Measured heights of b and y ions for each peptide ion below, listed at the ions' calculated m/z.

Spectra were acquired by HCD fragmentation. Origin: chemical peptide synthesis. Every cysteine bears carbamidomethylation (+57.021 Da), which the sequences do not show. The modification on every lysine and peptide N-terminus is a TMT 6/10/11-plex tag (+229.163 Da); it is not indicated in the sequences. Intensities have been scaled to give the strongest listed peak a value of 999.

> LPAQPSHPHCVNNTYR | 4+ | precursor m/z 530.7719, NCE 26
175.119[30](y1) 338.182[20](y2) 343.254[230](b1)
439.230[30](y3) 452.234[60](b10³⁺) 463.711[20](y7²⁺)
480.777[20](b7²⁺) 485.257[20](b11³⁺) 494.562[190](y12³⁺)
511.344[509](b3) 523.272[20](b12³⁺) 532.241[20](y8²⁺)
553.273[50](y4) 580.767[120](y9²⁺) 597.833[50](b9²⁺)
639.403[170](b4) 649.296[70](y10²⁺) 667.316[120](y5)
677.848[40](b10²⁺) 692.812[70](y11²⁺) 741.339[999](y12²⁺)
766.384[40](y6) 823.488[10](b6) 926.415[30](y7)
1063.474[20](y8) 1160.527[110](y9)

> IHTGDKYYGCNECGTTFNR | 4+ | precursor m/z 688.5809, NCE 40
175.119[370](y1) 240.660[190](b2²⁺) 289.162[180](y2)
291.184[130](b3²⁺) 319.695[70](b4²⁺) 343.254[559](b1)
370.894[609](b6³⁺) 377.208[370](b5²⁺) 425.248[380](b7³⁺)
428.193[20](y7²⁺) 436.230[350](y3) 479.603[80](b8³⁺)
480.313[430](b2) 498.610[120](b9³⁺) 537.278[460](y4)
551.953[20](b10³⁺) 555.837[480](b6²⁺) 581.361[60](b3)
589.968[20](b11³⁺) 632.982[60](b12³⁺) 637.369[549](b7²⁺)
638.326[260](y5) 695.347[999](y6) 718.901[320](b8²⁺)
747.411[340](b9²⁺) 753.409[380](b5) 821.325[20](y13²⁺)
827.427[100](b10²⁺) 855.378[689](y7) 884.448[170](b11²⁺)
948.969[50](b12²⁺) 984.420[140](y8) 1098.463[90](y9)
1315.515[30](y11)

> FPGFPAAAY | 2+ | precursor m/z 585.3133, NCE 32
182.081[210](y1) 253.118[100](y2) 377.239[100](b1)
492.245[30](y5) 531.313[130](b3) 678.381[999](b4)
775.434[20](b5) 846.471[270](b6) 917.508[200](b7)
988.545[70](b8)